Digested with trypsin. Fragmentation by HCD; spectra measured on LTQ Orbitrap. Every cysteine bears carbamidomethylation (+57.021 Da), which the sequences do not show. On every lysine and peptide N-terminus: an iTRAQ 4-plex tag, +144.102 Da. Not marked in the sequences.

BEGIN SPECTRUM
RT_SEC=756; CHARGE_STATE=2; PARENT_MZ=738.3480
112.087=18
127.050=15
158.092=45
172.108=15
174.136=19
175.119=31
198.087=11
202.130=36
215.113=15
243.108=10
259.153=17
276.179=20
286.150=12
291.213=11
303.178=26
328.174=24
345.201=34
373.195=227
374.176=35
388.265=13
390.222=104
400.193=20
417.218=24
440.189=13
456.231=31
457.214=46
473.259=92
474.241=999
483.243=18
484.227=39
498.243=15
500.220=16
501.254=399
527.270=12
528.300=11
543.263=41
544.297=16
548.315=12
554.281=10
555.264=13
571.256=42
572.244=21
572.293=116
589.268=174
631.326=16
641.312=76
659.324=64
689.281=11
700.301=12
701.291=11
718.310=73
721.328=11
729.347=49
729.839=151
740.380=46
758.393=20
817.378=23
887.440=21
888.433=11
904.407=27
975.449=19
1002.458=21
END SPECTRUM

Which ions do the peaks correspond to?
175.119 [y1] | 589.268 [y5] | 718.310 [y6] | 904.407 [y7] | 975.449 [y8] | 202.130 [b1] | 501.254 [b4] | 572.293 [b5] | 158.092 [y1-NH3] | 571.256 [y5-H2O] | 572.244 [y5-NH3] | 700.301 [y6-H2O] | 701.291 [y6-NH3] | 483.243 [b4-H2O] | 554.281 [b5-H2O] | 740.380 [b6-H2O] | 174.136 [a1] | 544.297 [a5] | 729.347 [prec-H2O++] | 729.839 [prec-NH3++] | 112.087 [imm. R-NH3]

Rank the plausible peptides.
1. GPAMAWEGEPMR (99%)